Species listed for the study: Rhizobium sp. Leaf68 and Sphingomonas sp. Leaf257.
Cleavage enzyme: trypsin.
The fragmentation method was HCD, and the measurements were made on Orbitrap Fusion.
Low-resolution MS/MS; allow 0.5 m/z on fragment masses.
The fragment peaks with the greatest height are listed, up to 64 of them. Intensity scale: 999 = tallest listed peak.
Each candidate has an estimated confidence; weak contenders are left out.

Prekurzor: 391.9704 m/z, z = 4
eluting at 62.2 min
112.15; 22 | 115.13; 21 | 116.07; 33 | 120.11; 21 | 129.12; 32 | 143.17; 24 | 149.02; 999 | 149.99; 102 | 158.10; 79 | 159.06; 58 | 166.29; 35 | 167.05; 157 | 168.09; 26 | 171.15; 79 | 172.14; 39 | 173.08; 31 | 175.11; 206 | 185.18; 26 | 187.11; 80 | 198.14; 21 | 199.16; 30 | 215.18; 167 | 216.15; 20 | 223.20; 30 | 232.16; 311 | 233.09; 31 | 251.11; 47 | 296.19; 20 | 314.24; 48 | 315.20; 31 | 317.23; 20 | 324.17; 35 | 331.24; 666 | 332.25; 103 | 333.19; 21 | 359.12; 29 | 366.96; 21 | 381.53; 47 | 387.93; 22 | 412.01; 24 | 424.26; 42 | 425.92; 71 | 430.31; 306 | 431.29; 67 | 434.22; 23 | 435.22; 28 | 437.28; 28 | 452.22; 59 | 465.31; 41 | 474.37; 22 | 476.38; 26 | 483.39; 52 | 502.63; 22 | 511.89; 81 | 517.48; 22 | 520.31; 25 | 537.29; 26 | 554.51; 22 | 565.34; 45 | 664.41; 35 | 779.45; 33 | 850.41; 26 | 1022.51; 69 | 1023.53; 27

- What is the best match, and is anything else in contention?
  KWHIVDADGLVVGR (confident, 99%)

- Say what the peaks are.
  {"331.24": "y3", "232.16": "y2", "430.31": "y4", "175.11": "y1", "215.18": "y2-17", "511.89": "b9^2+", "425.92": "b7^2+", "1022.51": "b9", "431.29": "y4 13C", "452.22": "b3", "483.39": "b8^2+", "314.24": "y3-17", "565.34": "b4", "424.26": "a3", "664.41": "b5", "779.45": "b6", "435.22": "b3-17", "1023.53": "b9 13C", "850.41": "b7", "434.22": "b3-18"}

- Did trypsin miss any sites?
  n = 1; after K1.

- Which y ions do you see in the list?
  y1, y2, y3 and y4.

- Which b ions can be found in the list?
  b3, b4, b5, b6, b7, b8 and b9.

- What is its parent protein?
  50S ribosomal protein L13 (rplM, A0ABU5LQK4, Sphingomonas sanguinis), residues 19 to 32.